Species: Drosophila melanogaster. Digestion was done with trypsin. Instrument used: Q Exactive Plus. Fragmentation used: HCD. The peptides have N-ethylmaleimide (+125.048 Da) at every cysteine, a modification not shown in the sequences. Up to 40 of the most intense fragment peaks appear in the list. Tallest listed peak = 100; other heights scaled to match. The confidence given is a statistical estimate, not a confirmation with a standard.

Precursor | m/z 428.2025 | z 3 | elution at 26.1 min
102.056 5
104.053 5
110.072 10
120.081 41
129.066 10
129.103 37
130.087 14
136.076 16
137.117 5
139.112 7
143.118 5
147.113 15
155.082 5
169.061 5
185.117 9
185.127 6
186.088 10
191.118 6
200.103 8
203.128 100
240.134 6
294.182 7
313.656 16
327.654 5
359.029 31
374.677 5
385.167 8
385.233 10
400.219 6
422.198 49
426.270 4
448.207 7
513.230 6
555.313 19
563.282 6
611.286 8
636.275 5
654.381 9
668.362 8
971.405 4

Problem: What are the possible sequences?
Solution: EKNYHDAMFK
Posterior probability: 99%
Runners-up: n/a

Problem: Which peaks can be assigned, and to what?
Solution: 102.056 = a1, 104.053 = M immonium, 110.072 = H immonium, 120.081 = F immonium, 129.103 = y1-H2O, 130.087 = y1-NH3, 136.076 = Y immonium, 147.113 = y1, 240.134 = b2-H2O, 294.182 = y2, 327.654 = b5-H2O^2, 374.677 = y6^2, 385.167 = b6-H2O^2, 422.198 = prec-H2O^3, 513.230 = y8^2, 611.286 = y5, 971.405 = b8-H2O

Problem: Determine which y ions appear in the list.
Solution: y1, y2, y5, y6 and y8.

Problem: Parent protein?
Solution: Eukaryotic translation initiation factor 3 subunit L (eIF3l, Q9VTU4), residues 363 to 372.

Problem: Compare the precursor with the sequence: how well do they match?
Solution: Computed m/z 428.2010, giving +3.5 ppm error.